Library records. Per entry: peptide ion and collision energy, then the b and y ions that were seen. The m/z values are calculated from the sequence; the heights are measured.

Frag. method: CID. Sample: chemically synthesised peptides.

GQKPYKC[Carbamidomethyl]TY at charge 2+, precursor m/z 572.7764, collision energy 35
182.0812  2 (y1)
186.0873  7 (b2)
206.1212  1 (b4++)
283.1288  6 (y2)
314.1823  4 (b3)
367.6625  1 (y5++)
411.2350  3 (b4)
416.1889  2 (y6++)
431.7156  4 (b7++)
443.1595  7 (y3)
480.2364  22 (y7++)
482.2395  22 (b8++)
544.2657  1 (y8++)
702.3933  9 (b6)
734.3178  4 (y5)
831.3705  100 (y6)
862.4240  5 (b7)
959.4655  13 (y7)
963.4717  2 (b8)

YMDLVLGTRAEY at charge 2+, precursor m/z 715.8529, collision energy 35
295.1111  4 (b2)
311.1237  4 (y2)
382.1609  5 (y3)
405.2112  1 (y7++)
410.1380  16 (b3)
511.2875  2 (y9++)
523.2221  15 (b4)
525.2761  12 (b9++)
538.2620  19 (y4)
560.7946  14 (b10++)
568.8010  8 (y10++)
622.2905  40 (b5)
625.3159  100 (b11++)
639.3097  17 (y5)
696.3311  84 (y6)

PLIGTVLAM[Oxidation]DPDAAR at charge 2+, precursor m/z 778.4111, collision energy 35
246.1561  1 (y2)
317.1932  13 (y3)
324.2282  8 (b3)
381.2496  6 (b4)
396.1713  1 (y7++)
432.2201  1 (y4)
482.2973  11 (b5)
488.2318  1 (y9++)
529.2729  74 (y5)
581.3657  31 (b6)
588.2899  1 (y11++)
644.2998  24 (y6)
673.3427  31 (y13++)
694.4498  33 (b7)
729.8847  6 (y14++)
765.4869  18 (b8)
791.3352  36 (y7)
862.3723  87 (y8)
912.5223  16 (b9)
975.4564  100 (y9)
1027.5492  49 (b10)
1074.5248  29 (y10)
1124.6021  1 (b11)
1175.5725  12 (y11)
1232.5940  41 (y12)
1239.6289  11 (b12)
1310.6660  5 (b13)
1345.6780  15 (y13)
1381.7031  8 (b14)

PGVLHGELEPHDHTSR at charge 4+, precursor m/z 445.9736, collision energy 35
155.0815  2 (b2)
167.4240  1 (y4+++)
175.1190  1 (y1)
205.7664  1 (y5+++)
250.6324  5 (y4++)
252.6501  9 (b5++)
254.1499  4 (b3)
262.1510  2 (y2)
281.1608  3 (b6++)
283.8036  1 (y7+++)
308.1459  4 (y5++)
326.8178  1 (y8+++)
345.6821  11 (b7++)
363.1987  4 (y3)
364.5125  1 (y9+++)
367.2340  4 (b4)
376.6754  6 (y6++)
389.5366  6 (b11+++)
402.2242  12 (b8++)
425.2017  100 (y7++)
426.5338  5 (y11+++)
427.8789  31 (b12+++)
466.7455  40 (b9++)
472.2201  8 (y12+++)
473.5652  3 (b13+++)
489.7230  1 (y8++)
500.2576  12 (y4)
504.2929  5 (b5)
507.2478  2 (b14+++)
515.2719  3 (b10++)
536.2585  1 (b15+++)
542.9376  8 (y14+++)
546.2651  9 (y9++)
561.3143  1 (b6)
561.9448  46 (y15+++)
583.8013  3 (b11++)
610.7864  2 (y10++)
615.2845  8 (y5)
639.2971  25 (y11++)
641.3148  5 (b12++)
690.3569  3 (b7)
707.8265  2 (y12++)
709.8442  1 (b13++)
752.3434  1 (y6)
760.3680  1 (b14++)
764.3686  1 (y13++)
803.4410  3 (b8)
842.4135  1 (y15++)
849.3962  2 (y7)
932.4836  2 (b9)
978.4388  1 (y8)
1029.5364  1 (b10)

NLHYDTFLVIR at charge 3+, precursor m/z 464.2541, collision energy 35
175.1190  4 (y1)
183.1002  1 (b3++)
194.1394  5 (y3++)
228.1343  1 (b2)
250.6814  23 (y4++)
288.2030  40 (y2)
324.2156  18 (y5++)
365.1932  2 (b3)
372.6692  7 (b6++)
374.7394  2 (y6++)
387.2714  100 (y3)
432.2529  33 (y7++)
446.2034  67 (b7++)
500.3555  83 (y4)
502.7455  71 (b8++)
513.7845  1 (y8++)
552.2797  23 (b9++)
582.3140  4 (y9++)
608.8217  4 (b10++)
638.8561  2 (y10++)
643.2834  3 (b5)
647.4239  6 (y5)
744.3311  17 (b6)
748.4716  1 (y6)
863.4985  1 (y7)
891.3995  26 (b7)
1004.4836  5 (b8)
1103.5520  1 (b9)

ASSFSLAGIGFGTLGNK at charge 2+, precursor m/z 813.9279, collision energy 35
246.1084  1 (b3)
261.1557  3 (y2)
318.1772  7 (y3)
393.1768  1 (b4)
397.2138  1 (y8++)
431.2613  7 (y4)
480.2089  2 (b5)
482.2665  1 (y10++)
532.3090  7 (y5)
574.3271  1 (y12++)
589.3304  26 (y6)
593.2930  8 (b6)
664.3301  11 (b7)
691.3774  5 (y14++)
721.3515  9 (b8)
734.8934  5 (y15++)
736.3988  21 (y7)
778.4094  3 (y16++)
793.4203  100 (y8)
834.4356  19 (b9)
891.4570  7 (b10)
906.5043  20 (y9)
963.5258  76 (y10)
1034.5629  48 (y11)
1038.5255  9 (b11)
1095.5470  6 (b12)
1147.6470  13 (y12)
1196.5946  3 (b13)
1234.6790  15 (y13)
1309.6787  8 (b14)
1366.7002  4 (b15)
1381.7474  1 (y14)
1468.7794  1 (y15)
1480.7430  4 (b16)

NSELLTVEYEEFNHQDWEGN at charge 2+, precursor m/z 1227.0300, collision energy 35
444.2089  9 (b4)
505.2041  12 (y4)
557.2930  16 (b5)
620.2311  3 (y5)
658.3406  4 (b6)
702.7762  2 (y11++)
748.2897  8 (y6)
757.4091  13 (b7)
848.8292  4 (y13++)
885.3486  26 (y7)
886.4517  20 (b8)
898.3633  2 (y14++)
917.4182  4 (b15++)
999.3915  30 (y8)
1049.5150  19 (b9)
1061.9713  8 (y17++)
1067.9713  70 (b17++)
1146.4600  44 (y9)
1161.0033  41 (b19++)
1178.5576  37 (b10)
1275.5026  48 (y10)
1307.6001  27 (b11)
1404.5450  34 (y11)
1454.6686  14 (b12)
1567.6084  56 (y12)
1568.7115  45 (b13)
1696.6510  100 (y13)
1705.7704  12 (b14)
1795.7195  22 (y14)
1833.8290  18 (b15)
1896.7671  43 (y15)
1948.8560  31 (b16)

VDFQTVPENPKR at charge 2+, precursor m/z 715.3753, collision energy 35
215.1026  1 (b2)
303.2139  1 (y2)
362.1711  1 (b3)
370.7061  1 (y6++)
400.2667  5 (y3)
420.2403  1 (y7++)
470.7642  1 (y8++)
490.2296  2 (b4)
514.3096  8 (y4)
534.7935  2 (y9++)
591.2773  7 (b5)
608.3276  36 (y10++)
628.3195  1 (b11++)
643.3522  2 (y5)
665.8411  54 (y11++)
690.3457  10 (b6)
740.4050  100 (y6)
787.3985  1 (b7)
839.4734  13 (y7)
916.4411  1 (b8)
940.5211  16 (y8)
1030.4840  1 (b9)
1068.5796  2 (y9)
1127.5367  1 (b10)
1215.6481  1 (y10)
1255.6317  1 (b11)

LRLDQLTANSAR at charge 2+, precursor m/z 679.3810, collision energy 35
246.1561  2 (y2)
270.1924  6 (b2)
310.1616  1 (y6++)
333.1881  3 (y3)
366.7036  3 (y7++)
370.2267  1 (b6++)
383.2765  3 (b3)
420.7505  1 (b7++)
447.2310  5 (y4)
456.2691  1 (b8++)
488.2463  1 (y9++)
498.3035  95 (b4)
513.2905  1 (b9++)
518.2681  9 (y5)
556.8066  2 (b10++)
592.3251  1 (b11++)
619.3158  19 (y6)
622.8389  3 (y11++)
626.3621  7 (b5)
732.3999  12 (y7)
739.4461  8 (b6)
840.4938  5 (b7)
860.4584  100 (y8)
911.5309  8 (b8)
975.4854  12 (y9)
1025.5739  7 (b9)
1088.5695  23 (y10)
1112.6058  5 (b10)
1183.6429  12 (b11)